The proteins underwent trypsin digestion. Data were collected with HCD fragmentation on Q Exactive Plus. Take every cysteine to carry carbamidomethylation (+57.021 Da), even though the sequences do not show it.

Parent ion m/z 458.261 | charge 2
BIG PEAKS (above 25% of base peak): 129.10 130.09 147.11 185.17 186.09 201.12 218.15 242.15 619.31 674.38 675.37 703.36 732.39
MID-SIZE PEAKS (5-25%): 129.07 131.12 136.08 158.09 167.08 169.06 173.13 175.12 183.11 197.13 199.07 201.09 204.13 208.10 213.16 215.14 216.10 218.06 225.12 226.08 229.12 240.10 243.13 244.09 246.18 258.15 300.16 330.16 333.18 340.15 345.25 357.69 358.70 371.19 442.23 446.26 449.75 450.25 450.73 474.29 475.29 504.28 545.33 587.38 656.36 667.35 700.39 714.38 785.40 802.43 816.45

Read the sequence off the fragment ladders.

The precursor's neutral mass is 914.507 Da, given m/z 458.261 and charge 2+.

From the C-terminus, the y series, with water plus one proton (19.018) as its origin:
y1 147.11: +128.09 = K
y2 218.15: +71.04 = A
y3 333.18: +115.03 = D
y4 446.26: +113.08 = L/I
y5 545.33: +99.07 = V
y7 802.43: +257.10 = maybe A + W, or C(+57.02) + P, or E + Q; order not shown
From the last y ion to the whole peptide (MH+): 113.08 = L/I

b series (read from the N-terminus; start 1.007, a proton):
b2 242.15: +241.14 = maybe L/I + Q; order not shown
b3 371.19: +129.04 = E

The complement of y 802.43 lies 128.06 from b 242.15: Q

Peptide matched to the spectrum: IQEVIDAK, computed mass 914.507 Da. The steps do not tell L from I, so the letters chosen there are not shown by the ladders.

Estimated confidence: confident, 99%
Peak identities: y_1-H2O at 129.10 | y_1-NH3 at 130.09 | y_1 at 147.11 | y_2-NH3 at 201.12 | y_2 at 218.15 | b_2-NH3 at 225.12 | b_2 at 242.15 | int(IDA) at 300.16 | y_3 at 333.18 | b_3 at 371.19 | y_4 at 446.26 | prec-NH3 2+ at 449.75 | y_5 at 545.33 | y_6-H2O at 656.36 | y_7-NH3 at 785.40 | y_7 at 802.43